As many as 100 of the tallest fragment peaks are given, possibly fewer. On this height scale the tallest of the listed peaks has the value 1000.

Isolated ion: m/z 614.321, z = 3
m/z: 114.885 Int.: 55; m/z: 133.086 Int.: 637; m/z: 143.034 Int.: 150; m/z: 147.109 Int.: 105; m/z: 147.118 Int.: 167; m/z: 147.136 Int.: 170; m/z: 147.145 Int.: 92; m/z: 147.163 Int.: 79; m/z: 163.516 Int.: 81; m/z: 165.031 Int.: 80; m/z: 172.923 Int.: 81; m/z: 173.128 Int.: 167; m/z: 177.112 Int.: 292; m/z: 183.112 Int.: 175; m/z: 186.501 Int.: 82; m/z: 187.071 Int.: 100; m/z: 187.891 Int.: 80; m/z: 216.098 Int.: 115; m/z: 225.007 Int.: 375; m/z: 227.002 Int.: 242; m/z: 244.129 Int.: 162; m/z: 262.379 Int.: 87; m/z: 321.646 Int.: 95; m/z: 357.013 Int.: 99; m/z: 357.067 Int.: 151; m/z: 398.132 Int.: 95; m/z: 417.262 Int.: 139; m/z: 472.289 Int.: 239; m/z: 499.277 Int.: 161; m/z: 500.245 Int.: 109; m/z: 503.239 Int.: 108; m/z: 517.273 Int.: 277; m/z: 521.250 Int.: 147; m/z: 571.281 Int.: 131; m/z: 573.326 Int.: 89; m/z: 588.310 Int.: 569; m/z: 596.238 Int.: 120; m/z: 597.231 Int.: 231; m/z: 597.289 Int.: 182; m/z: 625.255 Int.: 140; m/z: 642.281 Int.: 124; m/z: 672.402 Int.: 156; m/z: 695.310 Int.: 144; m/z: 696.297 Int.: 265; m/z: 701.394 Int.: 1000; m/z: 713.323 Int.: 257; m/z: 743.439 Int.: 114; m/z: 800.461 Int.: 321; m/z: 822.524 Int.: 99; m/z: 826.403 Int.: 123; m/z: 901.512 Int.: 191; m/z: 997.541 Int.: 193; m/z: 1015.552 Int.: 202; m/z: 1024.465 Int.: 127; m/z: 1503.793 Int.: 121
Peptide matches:
1) QVANNDAINTVIANQQK (0.99)
Formula: C76H129N25O28; Bond coverage: 8 of 16; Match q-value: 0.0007; Protein: Peptidoglycan hydrolase PcsB (pcsB, A0A0H2US70); Species: Streptococcus pneumoniae; Observed mass: 1839.941 Da; Order not fixed by the main ion series: Q1-D6, N14-K17
Assignments: 187.071 is internal-DA, 216.098 is internal-NT, 499.277 is y9-H2O^2, 500.245 is y4-NH3, 517.273 is y4, 571.281 is y5-NH3, 588.310 is y5, 625.255 is b6-NH3, 642.281 is b6, 695.310 is b7-H2O, 696.297 is b7-NH3, 701.394 is y6, 713.323 is b7, 800.461 is y7, 826.403 is b8, 901.512 is y8, 997.541 is y9-H2O, 1015.552 is y9, 1024.465 is b10-NH3

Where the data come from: Source species: Streptococcus pneumoniae. Conditions of this sample: strain: CCUG 17113; material: intact cells (surface-shaved peptides); medium: Columbia agar with 5% horse blood; time: 18 h (stationary phase); extract: trypsin surface shaving; method: Orbitrap Fusion Lumos, DDA. The digest was prepared with trypsin.